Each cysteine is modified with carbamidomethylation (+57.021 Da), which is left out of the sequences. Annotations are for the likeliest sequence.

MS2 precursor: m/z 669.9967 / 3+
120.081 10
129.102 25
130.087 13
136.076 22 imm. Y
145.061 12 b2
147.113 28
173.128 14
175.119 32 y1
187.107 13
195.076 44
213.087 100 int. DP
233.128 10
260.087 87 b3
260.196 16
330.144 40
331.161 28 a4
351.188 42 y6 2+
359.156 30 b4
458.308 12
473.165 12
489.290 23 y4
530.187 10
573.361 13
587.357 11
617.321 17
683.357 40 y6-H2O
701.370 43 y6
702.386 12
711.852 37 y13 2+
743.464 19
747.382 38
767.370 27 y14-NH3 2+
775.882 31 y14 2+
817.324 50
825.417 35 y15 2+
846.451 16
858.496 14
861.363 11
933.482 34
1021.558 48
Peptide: SGDVVQGSYSLVDPDGTRR [90%]
Modified residues: none | Theoretical neutral mass: 2006.9657 Da | Precursor mass error: +1.3 ppm | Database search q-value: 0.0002 | Residues the ladder does not order: S1-G2, G7-D13, P14-D15, G16-R18
Probable co-eluting peptide: RPSSNCDPYSVCEALVR [z=3] - y4 458.308, y6 747.382, b7 817.324, y7 846.451, y8 933.482

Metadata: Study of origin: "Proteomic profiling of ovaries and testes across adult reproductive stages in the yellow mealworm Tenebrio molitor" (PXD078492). Sample: Tenebrio molitor. The sample: material: ovary; time: 1 days post-eclosion. Peptides were generated by digestion with trypsin. Data were collected with HCD fragmentation on Q Exactive HF.